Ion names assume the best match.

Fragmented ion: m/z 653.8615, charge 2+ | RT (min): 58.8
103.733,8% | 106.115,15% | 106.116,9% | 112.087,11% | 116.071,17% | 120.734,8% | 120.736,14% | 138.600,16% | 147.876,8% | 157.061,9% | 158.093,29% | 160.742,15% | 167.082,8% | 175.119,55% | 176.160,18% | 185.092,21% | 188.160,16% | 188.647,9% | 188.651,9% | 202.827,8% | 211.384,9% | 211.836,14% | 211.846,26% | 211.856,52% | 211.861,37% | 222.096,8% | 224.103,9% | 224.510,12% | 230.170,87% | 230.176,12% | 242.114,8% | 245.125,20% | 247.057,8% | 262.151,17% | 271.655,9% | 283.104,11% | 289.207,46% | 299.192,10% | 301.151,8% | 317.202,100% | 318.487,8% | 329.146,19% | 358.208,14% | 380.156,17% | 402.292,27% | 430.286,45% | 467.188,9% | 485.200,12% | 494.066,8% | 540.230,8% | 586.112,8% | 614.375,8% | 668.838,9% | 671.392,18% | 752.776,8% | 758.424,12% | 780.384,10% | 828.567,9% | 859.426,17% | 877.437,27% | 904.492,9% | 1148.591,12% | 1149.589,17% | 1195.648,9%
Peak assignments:
112.087 immonium R-NH3
158.093 y1-NH3
175.119 y1
224.103 internal PSG-H2O
230.170 whole tag
242.114 internal PSG
245.125 y2-NH3
262.151 y2
289.207 a1
317.202 b1
329.146 internal PSGS
358.208 y3-NH3
402.292 a2
430.286 b2
614.375 b4
671.392 b5
758.424 b6
780.384 y8
859.426 y9-H2O
877.437 y9
Call: (+229.16)-SLPSGSSSLSR
Estimated confidence: 99%
Close rivals: none
Chemical formula: C51[13C]4H96N15[15N]O20 | Calculated monoisotopic mass: 1305.7091 Da | Matched intensity: 51% | Bond coverage: 8 of 10 | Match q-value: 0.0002 | Protein: Protein mahjong (mahj, Q9W2F2) | Residues: 961-971 | Species: Drosophila melanogaster | Measured neutral mass: 1305.708 Da | Order taken from the database: S7-L9

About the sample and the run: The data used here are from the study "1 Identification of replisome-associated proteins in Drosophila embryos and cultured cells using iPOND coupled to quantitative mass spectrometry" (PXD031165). Material from Drosophila melanogaster was analysed. Experimental condition: material: whole embryos; time: 3-5 h after egg laying (post-MZT); extract: iPOND streptavidin pull-down of EdU-labelled nascent chromatin; multiplexed conditions: EdU pulse and thymidine chase replicates. The digest was prepared with trypsin. Note that fragmentation was by HCD.